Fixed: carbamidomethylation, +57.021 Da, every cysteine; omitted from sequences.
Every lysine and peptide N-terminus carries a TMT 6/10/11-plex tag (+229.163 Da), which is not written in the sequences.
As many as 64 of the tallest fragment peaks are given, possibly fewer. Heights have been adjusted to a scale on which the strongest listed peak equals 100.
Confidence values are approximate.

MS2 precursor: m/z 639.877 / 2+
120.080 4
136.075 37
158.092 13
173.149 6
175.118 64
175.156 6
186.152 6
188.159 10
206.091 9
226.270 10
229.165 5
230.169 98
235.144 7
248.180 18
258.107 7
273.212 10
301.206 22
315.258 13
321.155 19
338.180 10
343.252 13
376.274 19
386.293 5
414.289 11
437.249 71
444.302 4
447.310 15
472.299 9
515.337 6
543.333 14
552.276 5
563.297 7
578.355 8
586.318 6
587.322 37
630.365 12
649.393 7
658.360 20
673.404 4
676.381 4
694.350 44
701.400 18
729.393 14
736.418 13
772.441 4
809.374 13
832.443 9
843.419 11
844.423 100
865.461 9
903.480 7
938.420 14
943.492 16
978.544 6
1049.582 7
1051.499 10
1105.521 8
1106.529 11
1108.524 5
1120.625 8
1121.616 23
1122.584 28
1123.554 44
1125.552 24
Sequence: ALESAMAK (high, 99%)
Modified residues: only the fixed ones
Formula: C50[13C]8H101N11[15N]2O16S
Cleavages seen: 7 of 7
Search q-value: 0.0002
Protein: Ras GTPase-activating-like protein IQGAP3 (IQGAP3, Q86VI3)
Organism: Homo sapiens
Stretches of unproven order: none
Peak identities:
230.169	whole tag
273.212	a1
301.206	b1
376.274	y1
386.293	a2
414.289	b2
447.310	y2
515.337	a3
543.333	b3
578.355	y3
630.365	b4
649.393	y4
673.404	a5
701.400	b5
736.418	y5
832.443	b6
865.461	y6
903.480	b7
978.544	y7

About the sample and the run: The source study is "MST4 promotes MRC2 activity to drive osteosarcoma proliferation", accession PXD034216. Derived from Homo sapiens. Sample conditions: strain: SaOS-2; material: osteosarcoma cells; tmt mix: MST4 overexpression and empty vector control, three replicates each. Protein digestion was performed with trypsin. Note that the data were acquired on Orbitrap Fusion with HCD fragmentation.